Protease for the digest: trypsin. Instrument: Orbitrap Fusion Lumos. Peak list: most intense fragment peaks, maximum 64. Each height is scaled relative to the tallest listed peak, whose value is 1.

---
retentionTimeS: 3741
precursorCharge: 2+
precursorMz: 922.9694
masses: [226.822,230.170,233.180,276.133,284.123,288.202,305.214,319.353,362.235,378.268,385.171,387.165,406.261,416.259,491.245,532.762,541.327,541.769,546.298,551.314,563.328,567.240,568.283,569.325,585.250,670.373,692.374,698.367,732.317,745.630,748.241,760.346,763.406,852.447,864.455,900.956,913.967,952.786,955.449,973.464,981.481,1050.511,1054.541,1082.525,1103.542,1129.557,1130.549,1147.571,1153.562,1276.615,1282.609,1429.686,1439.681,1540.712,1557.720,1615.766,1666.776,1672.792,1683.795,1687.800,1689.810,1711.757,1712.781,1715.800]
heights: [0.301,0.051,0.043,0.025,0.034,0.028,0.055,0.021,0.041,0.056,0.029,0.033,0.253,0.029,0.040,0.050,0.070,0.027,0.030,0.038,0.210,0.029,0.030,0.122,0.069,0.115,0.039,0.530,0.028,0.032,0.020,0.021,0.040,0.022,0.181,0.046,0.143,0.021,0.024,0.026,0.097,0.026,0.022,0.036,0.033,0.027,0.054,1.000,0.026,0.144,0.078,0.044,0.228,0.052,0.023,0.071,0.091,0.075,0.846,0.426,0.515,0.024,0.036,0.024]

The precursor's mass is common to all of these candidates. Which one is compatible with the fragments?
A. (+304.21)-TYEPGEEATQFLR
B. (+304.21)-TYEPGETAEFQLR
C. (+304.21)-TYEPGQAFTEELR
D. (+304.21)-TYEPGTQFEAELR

Pick B, (+304.21)-TYEPGETAEFQLR. The b and y ions that match come to 14 for A, 20 for B, 11 for C and 10 for D.

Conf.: 0.99
Peak assignments: 1147.57: y10 | 698.37: b3 | 406.26: b1 | 1439.68: y12 | 563.33: y4 | 864.46: y7 | 1276.62: y11 | 913.97: parent-H2O 2+ | 569.33: b2 | 670.37: a3 | 981.48: b6 | 1282.61: b9 | 541.33: a2 | 585.25: internal-PGETAE | 378.27: a1 | 305.21: cleaved tag | 1130.55: y10-NH3 | 1540.71: b11-NH3 | 1429.69: b10 | 763.41: y6 | 692.37: y5 | 551.31: b2-H2O | 1082.53: b7 | 284.12: internal-EPG | 546.30: y4-NH3 | 416.26: y3 | 385.17: internal-PGET | 288.20: y2 | 1129.56: y10-H2O | 1153.56: b8 | 1050.51: y9 | 276.13: internal-FQ | 1557.72: b11 | 1054.54: a7 | 852.45: b5